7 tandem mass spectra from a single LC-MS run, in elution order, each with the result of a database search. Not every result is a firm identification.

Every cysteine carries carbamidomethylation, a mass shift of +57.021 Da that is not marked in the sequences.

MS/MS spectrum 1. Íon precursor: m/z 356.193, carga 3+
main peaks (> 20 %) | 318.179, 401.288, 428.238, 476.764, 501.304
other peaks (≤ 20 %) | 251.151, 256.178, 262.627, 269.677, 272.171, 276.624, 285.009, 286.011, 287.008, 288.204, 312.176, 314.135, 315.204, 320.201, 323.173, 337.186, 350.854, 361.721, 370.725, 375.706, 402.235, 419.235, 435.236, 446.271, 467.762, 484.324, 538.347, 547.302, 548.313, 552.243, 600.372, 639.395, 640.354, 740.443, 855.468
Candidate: GGPDTTHLLR - 99%
Formula: C45H75N15O15
Source protein: Aspartate carbamoyltransferase catalytic subunit (pyrB, Q1D6L9)
Observed mass: 1065.557 Da
Peptide ends: one end was not made by the enzyme
Fragment ions:
  251.151 HL internal
  269.677 y(4)++
  288.204 y(2)
  314.135 PDT internal
  318.179 y(8)+++
  320.201 y(5)++
  337.186 y(9)+++
  361.721 y(6)-H2O++
  370.725 y(6)++
  401.288 y(3)
  419.235 y(7)-H2O++
  428.238 y(7)++
  467.762 y(8)-H2O++
  476.764 y(8)++
  538.347 y(4)
  552.243 PDTTH internal
  639.395 y(5)
  740.443 y(6)
  855.468 y(7)

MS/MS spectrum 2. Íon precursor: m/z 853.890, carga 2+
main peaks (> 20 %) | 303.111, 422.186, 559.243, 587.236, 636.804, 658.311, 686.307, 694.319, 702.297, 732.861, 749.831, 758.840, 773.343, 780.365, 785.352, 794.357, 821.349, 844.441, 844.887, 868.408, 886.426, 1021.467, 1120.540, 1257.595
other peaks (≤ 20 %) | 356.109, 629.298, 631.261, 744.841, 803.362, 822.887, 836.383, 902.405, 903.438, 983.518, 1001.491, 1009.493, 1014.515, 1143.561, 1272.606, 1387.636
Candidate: MGNFHVSIKEEDEAT - 99%
Formula: C72H111N19O27S
Source protein: Antifreeze protein (MXAN_5582, Q1D0V2)
Observed mass: 1705.765 Da
Peptide ends: one end was not made by the enzyme
Fragment ions:
  303.111 b(3)
  559.243 a(5)
  587.236 b(5)
  629.298 y(11)++
  636.804 b(11)++
  658.311 a(6)
  686.307 b(6)
  694.319 b(12)++
  749.831 b(13)-H2O++
  758.840 b(13)++
  773.343 b(7)
  785.352 b(14)-H2O++
  794.357 b(14)++
  821.349 y(7)
  844.887 precursor-H2O++
  868.408 b(8)-H2O
  886.426 b(8)
  1014.515 b(9)
  1021.467 y(9)
  1120.540 y(10)
  1143.561 b(10)
  1257.595 y(11)
  1272.606 b(11)
  1387.636 b(12)

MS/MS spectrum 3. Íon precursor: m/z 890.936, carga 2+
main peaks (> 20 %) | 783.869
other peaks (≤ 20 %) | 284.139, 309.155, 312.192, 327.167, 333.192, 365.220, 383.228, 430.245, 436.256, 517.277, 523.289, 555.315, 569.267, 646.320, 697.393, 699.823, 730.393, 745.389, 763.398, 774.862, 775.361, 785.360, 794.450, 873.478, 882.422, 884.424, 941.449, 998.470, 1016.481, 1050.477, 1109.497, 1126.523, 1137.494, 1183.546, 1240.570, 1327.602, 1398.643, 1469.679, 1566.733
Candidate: TLPAASGGQGGGN(-nh3)GGVSPWK - 70%
Observed mass: 1779.857 Da
Fragment ions:
  284.139 PW internal
  312.192 b(3)
  327.167 PAAS internal
  333.192 y(2)
  365.220 b(4)-H2O
  383.228 b(4)
  430.245 y(3)
  436.256 b(5)-H2O
  517.277 y(4)
  523.289 b(6)-H2O
  699.823 y(16)++
  730.393 y(7)
  774.862 y(18)-H2O++
  775.361 y(18)-NH3++
  783.869 y(18)++
  882.422 precursor-NH3++
  884.424 y(9)
  941.449 y(10)
  998.470 y(11)
  1109.497 y(12)-NH3
  1126.523 y(12)
  1183.546 y(13)
  1240.570 y(14)
  1327.602 y(15)
  1398.643 y(16)
  1469.679 y(17)
  1566.733 y(18)

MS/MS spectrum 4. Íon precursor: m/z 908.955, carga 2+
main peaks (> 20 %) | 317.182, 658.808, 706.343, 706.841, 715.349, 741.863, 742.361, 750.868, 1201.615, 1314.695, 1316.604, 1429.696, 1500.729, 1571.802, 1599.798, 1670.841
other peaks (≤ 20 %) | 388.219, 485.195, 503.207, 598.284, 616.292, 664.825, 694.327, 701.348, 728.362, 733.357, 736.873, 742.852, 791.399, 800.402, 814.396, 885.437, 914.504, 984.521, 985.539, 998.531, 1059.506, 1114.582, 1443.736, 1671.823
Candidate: ATNSELSEARQELAVAQ - 99%
Formula: C74H125N23O30
Source protein: Protein phosphatase/cyclic nucleotide-binding domain protein (MXAN_4398, Q1D452)
Observed mass: 1815.895 Da
Peptide ends: one end was not made by the enzyme
Fragment ions:
  317.182 y(3)
  388.219 y(4)
  485.195 b(5)-H2O
  503.207 b(5)
  598.284 b(6)-H2O
  616.292 b(6)
  658.808 b(12)++
  706.343 b(13)-H2O++
  706.841 b(13)-NH3++
  715.349 b(13)++
  741.863 b(14)-H2O++
  742.361 b(14)-NH3++
  750.868 b(14)++
  791.399 b(15)-H2O++
  800.402 b(15)++
  814.396 y(15)-NH3++
  914.504 y(8)
  985.539 y(9)
  1059.506 b(10)
  1114.582 y(10)
  1201.615 y(11)
  1314.695 y(12)
  1316.604 b(12)
  1429.696 b(13)
  1443.736 y(13)
  1500.729 b(14)
  1571.802 a(15)
  1599.798 b(15)
  1670.841 b(16)

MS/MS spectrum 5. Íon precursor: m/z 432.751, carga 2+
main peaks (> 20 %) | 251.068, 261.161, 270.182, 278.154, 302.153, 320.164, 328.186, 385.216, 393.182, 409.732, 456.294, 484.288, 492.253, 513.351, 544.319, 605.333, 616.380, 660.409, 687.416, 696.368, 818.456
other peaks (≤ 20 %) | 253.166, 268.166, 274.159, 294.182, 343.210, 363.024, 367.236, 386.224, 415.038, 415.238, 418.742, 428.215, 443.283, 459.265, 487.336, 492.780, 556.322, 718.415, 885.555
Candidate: no confident match
Observed mass: 863.487 Da

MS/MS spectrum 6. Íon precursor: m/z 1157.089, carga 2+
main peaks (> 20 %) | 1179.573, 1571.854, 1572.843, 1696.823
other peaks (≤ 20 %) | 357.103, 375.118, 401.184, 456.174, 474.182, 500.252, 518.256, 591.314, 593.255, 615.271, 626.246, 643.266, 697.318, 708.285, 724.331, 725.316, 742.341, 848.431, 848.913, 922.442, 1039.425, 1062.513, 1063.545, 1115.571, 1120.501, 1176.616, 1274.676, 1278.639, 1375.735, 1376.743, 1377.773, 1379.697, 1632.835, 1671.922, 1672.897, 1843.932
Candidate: NDEGNLVPVTVIDVGTCQVVGK - 90%
Formula: C98H165N27O35S
Source protein: Large ribosomal subunit protein uL3 (rplC, Q1D706)
Observed mass: 2312.163 Da
Peptide ends: one end was not made by the enzyme
Fragment ions:
  615.271 a(6)
  626.246 b(6)-NH3
  643.266 b(6)
  724.331 b(7)-H2O
  725.316 b(7)-NH3
  742.341 b(7)
  848.431 y(8)
  1062.513 y(10)
  1274.676 y(12)
  1375.735 y(13)
  1376.743 y(13) isotope
  1571.854 y(15)

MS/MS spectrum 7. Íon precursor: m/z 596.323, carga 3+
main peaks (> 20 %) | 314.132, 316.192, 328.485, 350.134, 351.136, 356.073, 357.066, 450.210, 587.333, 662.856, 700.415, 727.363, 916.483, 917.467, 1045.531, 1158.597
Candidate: ALTETLLESELFGHVK - 90%
Formula: C81H131N19O26
Source protein: DNA-binding reponse regulator HsfA (hsfA, Q1D1F9)
Observed mass: 1785.947 Da
Peptide ends: one end was not made by the enzyme
Fragment ions:
  587.333 y(5)
  700.415 y(6)
  916.483 y(8)
  1045.531 y(9)
  1158.597 y(10)

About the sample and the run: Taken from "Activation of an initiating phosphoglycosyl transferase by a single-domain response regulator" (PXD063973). The sample analysed here came from Myxococcus xanthus DK 1622. Conditions of this sample: strain: DK1622 background; material: cells. Enzyme used for proteolysis: trypsin. Tandem mass spectra were obtained on Orbitrap Exploris 480 by means of HCD fragmentation.